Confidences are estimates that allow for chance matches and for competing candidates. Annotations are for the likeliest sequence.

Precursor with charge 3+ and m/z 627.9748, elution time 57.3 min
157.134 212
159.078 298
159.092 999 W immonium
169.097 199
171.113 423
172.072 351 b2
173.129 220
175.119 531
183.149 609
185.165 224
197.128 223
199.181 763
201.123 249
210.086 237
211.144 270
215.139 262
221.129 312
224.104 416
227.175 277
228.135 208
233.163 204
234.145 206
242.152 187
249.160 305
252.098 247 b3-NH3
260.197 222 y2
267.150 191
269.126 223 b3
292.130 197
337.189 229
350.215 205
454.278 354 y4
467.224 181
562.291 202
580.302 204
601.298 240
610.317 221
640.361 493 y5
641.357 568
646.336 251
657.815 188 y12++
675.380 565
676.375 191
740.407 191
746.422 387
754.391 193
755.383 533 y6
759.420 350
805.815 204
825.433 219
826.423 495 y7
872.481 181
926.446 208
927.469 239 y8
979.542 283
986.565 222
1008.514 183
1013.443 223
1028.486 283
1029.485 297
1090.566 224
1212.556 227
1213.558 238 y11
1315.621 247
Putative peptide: NGPIWTGDNTADWGHLK
Confidence: probable
Could also be: none in contention
Explained intensity: 24%; Bond coverage: 10 of 16; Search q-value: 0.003; Order not shown by the fragments: N1-G2, I4-W5, G7-N9, G14-H15, L16-K17

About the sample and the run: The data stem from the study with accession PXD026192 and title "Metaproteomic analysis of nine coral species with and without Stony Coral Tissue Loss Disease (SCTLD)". The protease here was trypsin. Instrument of acquisition: Orbitrap Fusion Lumos.